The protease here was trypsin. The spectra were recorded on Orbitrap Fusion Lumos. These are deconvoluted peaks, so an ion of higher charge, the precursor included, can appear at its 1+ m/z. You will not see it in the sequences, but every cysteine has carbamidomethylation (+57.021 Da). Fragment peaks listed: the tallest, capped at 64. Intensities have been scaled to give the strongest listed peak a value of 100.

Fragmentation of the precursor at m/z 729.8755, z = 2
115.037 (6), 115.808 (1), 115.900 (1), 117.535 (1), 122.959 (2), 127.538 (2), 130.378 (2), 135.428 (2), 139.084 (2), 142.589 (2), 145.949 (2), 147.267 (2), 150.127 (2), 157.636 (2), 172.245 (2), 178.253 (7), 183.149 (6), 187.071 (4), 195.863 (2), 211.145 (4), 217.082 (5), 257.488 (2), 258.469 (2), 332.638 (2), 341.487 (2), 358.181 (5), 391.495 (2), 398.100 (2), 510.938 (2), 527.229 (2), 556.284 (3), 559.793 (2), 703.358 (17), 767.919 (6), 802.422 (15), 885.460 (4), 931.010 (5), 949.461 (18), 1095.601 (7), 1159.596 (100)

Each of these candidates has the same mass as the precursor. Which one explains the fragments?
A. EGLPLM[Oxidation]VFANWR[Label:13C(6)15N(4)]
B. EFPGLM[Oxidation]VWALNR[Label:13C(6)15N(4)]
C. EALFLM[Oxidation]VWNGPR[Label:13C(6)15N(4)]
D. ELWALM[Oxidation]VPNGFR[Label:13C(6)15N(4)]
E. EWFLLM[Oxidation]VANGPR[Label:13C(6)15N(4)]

Answer: A

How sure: high
Peak assignments: 183.149 -> internal-LP-CO; 187.071 -> b2; 211.145 -> internal-LP; 358.181 -> internal-PLM[Oxidation]; 556.284 -> y4; 703.358 -> y5; 802.422 -> y6; 885.460 -> b8-H2O; 949.461 -> y7; 1095.601 -> y9-CH4SO; 1159.596 -> y9